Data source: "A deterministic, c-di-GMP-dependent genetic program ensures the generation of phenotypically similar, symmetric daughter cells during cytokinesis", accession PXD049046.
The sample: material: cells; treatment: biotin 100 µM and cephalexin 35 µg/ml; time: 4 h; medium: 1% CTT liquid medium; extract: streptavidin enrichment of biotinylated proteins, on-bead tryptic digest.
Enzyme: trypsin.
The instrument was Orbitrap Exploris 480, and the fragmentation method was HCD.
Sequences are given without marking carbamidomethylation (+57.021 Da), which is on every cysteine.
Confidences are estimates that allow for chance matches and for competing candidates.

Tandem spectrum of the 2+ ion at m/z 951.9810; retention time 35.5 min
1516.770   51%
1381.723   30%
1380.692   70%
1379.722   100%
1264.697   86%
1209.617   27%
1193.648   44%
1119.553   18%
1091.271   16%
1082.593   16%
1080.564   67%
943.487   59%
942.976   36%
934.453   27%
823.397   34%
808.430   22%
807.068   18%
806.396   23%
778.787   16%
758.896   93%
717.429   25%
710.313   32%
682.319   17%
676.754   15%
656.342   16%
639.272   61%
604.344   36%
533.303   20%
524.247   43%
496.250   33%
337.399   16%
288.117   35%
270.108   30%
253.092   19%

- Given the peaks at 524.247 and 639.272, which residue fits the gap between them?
  gap=115.025; residue=aspartate (D); residue mass=115.027

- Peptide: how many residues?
  18 residues in total.

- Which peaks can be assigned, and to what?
  533.303 y5+, 604.344 y6+ +A, 717.429 y7+ +L, 1080.564 y10+ +ESF, 1193.648 y11+ +L, 1264.697 y12+ +A, 1379.722 y13+ +D, 1516.770 y14+ +H, 758.896 y14++, 808.430 y15++ +V, 288.117 b3+ +ASE, 524.247 b5+ +VH, 639.272 b6+ +D, 710.313 b7+ +A, 823.397 b8+ +L, 270.108 b3-H2O+, 496.250 a5+, 682.319 a7+, 942.976 precursor-H2O++, 253.092 int HD

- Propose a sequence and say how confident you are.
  {"ASEVHDALESFLASGTLR": 0.99}

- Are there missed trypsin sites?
  Count: 0.

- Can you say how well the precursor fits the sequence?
  The m/z should be 951.9814 in theory, so the error is -0.5 ppm.

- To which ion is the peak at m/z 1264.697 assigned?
  The ion y12+ gives the peak at m/z 1264.697; it corresponds to the last 12 residues (ALESFLASGTLR), charge 1+.